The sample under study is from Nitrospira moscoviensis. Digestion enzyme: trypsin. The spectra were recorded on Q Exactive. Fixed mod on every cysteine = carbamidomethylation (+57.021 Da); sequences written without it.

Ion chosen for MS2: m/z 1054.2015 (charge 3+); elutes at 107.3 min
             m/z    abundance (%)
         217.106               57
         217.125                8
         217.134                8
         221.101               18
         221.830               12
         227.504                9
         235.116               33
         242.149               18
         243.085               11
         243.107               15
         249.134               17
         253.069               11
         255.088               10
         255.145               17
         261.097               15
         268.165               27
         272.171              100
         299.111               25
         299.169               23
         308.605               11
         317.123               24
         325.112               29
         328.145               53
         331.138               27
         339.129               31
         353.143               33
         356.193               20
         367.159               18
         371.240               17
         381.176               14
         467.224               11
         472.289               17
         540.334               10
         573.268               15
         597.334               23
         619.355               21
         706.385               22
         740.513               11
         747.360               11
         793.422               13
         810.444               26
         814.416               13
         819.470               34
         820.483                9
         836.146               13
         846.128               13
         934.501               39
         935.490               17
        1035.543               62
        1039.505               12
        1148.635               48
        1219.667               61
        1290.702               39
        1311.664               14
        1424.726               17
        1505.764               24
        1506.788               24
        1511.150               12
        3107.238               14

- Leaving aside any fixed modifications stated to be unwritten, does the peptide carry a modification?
  No, none.

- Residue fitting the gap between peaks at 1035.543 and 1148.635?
  Between the peaks lies a gap of 113.092, matching leucine or isoleucine (L/I), for which the residue mass is 113.084.

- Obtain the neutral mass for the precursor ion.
  Take the m/z, subtract 1.00728, multiply what remains by 3, and you get 3159.583 Da.

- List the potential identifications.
  VAQANINVDMIIQNMSQAALTDLSFTVPR
How sure: firm, 99%
Alternatives: nothing close

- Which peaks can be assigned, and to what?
  272.171 (y2), 371.240 (y3), 472.289 (y4), 619.355 (y5), 706.385 (y6), 819.470 (y7), 934.501 (y8), 1035.543 (y9), 1148.635 (y10), 1219.667 (y11), 1290.702 (y12), 299.169 (b3), 597.334 (b6), 810.444 (b8), 255.145 (y2-17), 467.224 (b5-17), 793.422 (b8-17), 242.149 (int IQ), 243.107 (int QN), 356.193 (int IQN)

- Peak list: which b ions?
  b3, b6 and b8.

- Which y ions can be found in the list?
  y2, y3, y4, y5, y6, y7, y8, y9, y10, y11 and y12.